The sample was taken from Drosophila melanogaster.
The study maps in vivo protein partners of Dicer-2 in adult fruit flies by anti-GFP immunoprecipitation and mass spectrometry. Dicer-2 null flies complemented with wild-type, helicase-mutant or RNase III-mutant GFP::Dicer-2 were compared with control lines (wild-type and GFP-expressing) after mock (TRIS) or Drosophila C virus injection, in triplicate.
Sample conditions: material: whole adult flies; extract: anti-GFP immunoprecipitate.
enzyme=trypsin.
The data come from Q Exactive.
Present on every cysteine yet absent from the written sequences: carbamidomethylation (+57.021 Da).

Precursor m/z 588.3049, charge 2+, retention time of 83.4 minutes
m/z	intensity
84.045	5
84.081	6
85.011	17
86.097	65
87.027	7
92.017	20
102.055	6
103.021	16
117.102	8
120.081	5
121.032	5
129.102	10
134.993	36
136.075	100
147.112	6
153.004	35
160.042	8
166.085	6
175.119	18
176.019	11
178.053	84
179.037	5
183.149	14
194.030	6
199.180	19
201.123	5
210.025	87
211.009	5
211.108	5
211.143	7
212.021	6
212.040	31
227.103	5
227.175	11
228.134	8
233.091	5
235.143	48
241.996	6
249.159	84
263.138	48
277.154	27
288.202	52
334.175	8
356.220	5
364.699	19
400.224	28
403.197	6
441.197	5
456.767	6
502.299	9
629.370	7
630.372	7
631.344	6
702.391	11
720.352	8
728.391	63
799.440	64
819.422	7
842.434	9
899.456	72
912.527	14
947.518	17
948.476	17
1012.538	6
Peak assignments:
136.075 imm Y
249.159 a2
899.456 y8
86.097 imm L/I
728.391 y6
288.202 y2
277.154 b2
364.699 y6++
175.119 y1
502.299 y4
842.434 y7
334.175 b3
102.055 imm E
631.344 y5
1012.538 y9
441.197 int. PEVD
84.045 imm E-H2O
Top candidate: YLGNPEVDLR, 99%
PTMs: none
Molecular formula: C52H82N14O17
Monoisotopic mass: 1174.5982 Da
Precursor error: -2.5 ppm
Matched intensity: 41%
Bond coverage: 8 of 9
Protein: Mediator of RNA polymerase II transcription subunit 18 (MED18, Q9XZT1)
Residues: 93-102
Species: Drosophila melanogaster
Order taken from the database: V7-D8